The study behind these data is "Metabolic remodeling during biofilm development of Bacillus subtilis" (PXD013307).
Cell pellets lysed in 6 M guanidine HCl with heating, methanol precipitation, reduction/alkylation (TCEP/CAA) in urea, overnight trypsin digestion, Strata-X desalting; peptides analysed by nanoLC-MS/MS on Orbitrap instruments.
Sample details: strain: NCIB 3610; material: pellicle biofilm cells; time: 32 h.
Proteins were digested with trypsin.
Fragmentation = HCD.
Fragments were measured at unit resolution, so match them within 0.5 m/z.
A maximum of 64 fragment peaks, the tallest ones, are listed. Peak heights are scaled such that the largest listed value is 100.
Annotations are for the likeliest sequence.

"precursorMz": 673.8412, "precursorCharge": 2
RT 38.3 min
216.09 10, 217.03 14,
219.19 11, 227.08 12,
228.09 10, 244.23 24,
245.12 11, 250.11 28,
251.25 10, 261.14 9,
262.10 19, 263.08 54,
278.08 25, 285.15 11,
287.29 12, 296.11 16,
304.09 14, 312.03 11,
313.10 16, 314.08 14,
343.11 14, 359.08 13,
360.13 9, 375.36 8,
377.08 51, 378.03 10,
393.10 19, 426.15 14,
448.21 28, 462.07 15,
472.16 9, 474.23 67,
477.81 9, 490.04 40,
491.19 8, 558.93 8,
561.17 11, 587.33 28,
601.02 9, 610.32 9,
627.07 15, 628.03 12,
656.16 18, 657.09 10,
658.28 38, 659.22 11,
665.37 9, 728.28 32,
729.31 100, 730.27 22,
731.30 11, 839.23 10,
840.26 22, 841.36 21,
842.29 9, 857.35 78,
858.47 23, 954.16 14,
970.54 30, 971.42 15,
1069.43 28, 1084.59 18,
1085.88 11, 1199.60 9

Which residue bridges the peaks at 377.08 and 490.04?
Measured gap 112.96 versus residue mass 113.08: a match to leucine or isoleucine (L/I).

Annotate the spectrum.
304.09 -> y2 | 474.23 -> y4 | 587.33 -> y5 | 658.28 -> y6 | 729.31 -> y7 | 857.35 -> y8 | 970.54 -> y9 | 1084.59 -> y10 | 1199.60 -> y11 | 263.08 -> b2 | 377.08 -> b3 | 490.04 -> b4 | 359.08 -> b3-H2O | 472.16 -> b4-H2O | 462.07 -> a4 | 378.03 -> b3 isotope | 491.19 -> b4 isotope | 659.22 -> y6 isotope | 730.27 -> y7 isotope | 858.47 -> y8 isotope | 971.42 -> y9 isotope

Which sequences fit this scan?
M(ox)DNLQAAIGLER (very high, 99%)

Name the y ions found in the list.
y2, y4, y5, y6, y7, y8, y9, y10 and y11.

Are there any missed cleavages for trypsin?
No site was missed.